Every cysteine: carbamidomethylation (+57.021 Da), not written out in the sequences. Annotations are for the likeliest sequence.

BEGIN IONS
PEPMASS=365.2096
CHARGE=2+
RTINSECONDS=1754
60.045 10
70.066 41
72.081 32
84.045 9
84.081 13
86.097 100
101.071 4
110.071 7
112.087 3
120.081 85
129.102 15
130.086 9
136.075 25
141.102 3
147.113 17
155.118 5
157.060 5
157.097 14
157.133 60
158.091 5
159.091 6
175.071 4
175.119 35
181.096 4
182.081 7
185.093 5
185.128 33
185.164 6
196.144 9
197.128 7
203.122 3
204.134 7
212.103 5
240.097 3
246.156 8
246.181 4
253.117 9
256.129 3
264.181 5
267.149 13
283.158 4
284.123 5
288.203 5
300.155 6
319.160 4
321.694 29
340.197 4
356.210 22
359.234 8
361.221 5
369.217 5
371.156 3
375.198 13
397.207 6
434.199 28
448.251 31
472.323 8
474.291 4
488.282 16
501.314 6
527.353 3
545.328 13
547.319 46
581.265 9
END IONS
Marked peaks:
- imm(L/I), 86.097
- imm(P), 70.066
- imm(V), 72.081
- y6++, 321.694
- y1, 147.113
- y1-H2O, 129.102
- a2, 157.097
- y5, 545.328
- imm(K-NH3), 84.081
- a1, 60.045
- y1-NH3, 130.086
- PADI internal, 397.207
- ADI internal, 300.155
- PAD internal, 284.123
- b2, 185.093
- y2, 246.181
- y4, 474.291
- b4, 371.156
- b3, 256.129
Sequences that fit:
1. SPADIVK (prob. 99%)
Theoretical neutral mass: 728.4069 Da
Error: -3.0 ppm
Bonds covered: 6 of 6
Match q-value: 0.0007
Precursor neutral mass: 728.405 Da
Stretches of unproven order: none

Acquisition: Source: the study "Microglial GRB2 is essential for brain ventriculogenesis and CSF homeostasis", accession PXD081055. organism=Mus musculus. Recorded for this sample: material: whole brain; genotype: wild type (Grb2 fl/fl control). Peptides were produced with trypsin as the protease. Instrument and fragmentation method: Q Exactive Plus, HCD.